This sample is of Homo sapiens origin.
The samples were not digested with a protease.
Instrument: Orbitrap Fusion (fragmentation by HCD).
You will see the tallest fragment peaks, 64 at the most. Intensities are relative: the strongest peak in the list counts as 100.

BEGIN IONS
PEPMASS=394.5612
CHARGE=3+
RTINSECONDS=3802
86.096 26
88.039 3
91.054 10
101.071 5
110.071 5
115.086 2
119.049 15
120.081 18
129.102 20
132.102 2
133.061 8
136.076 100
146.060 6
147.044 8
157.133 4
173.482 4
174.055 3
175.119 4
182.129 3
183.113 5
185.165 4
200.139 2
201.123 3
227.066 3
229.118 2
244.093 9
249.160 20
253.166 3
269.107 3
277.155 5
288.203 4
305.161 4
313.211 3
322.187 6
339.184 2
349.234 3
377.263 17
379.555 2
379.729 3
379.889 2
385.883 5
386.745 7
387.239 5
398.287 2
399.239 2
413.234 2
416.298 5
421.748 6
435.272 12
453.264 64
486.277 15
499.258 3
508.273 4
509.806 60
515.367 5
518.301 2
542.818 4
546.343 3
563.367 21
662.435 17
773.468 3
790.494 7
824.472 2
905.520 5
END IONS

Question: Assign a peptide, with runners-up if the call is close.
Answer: YLDQVKIRF - very strong

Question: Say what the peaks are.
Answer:
  136.076 immonium Y
  453.264 y7++
  509.806 y8++
  86.096 immonium L/I
  563.367 y4
  249.160 a2
  120.081 immonium F
  662.435 y5
  435.272 y3
  244.093 DQ internal
  790.494 y6
  322.187 y2
  387.239 y6-NH3++
  277.155 b2
  905.520 y7
  101.071 immonium Q
  305.161 y2-NH3
  201.123 LD-CO internal
  773.468 y6-NH3
  88.039 immonium D
  546.343 y4-NH3
  229.118 LD internal
  398.287 KIR internal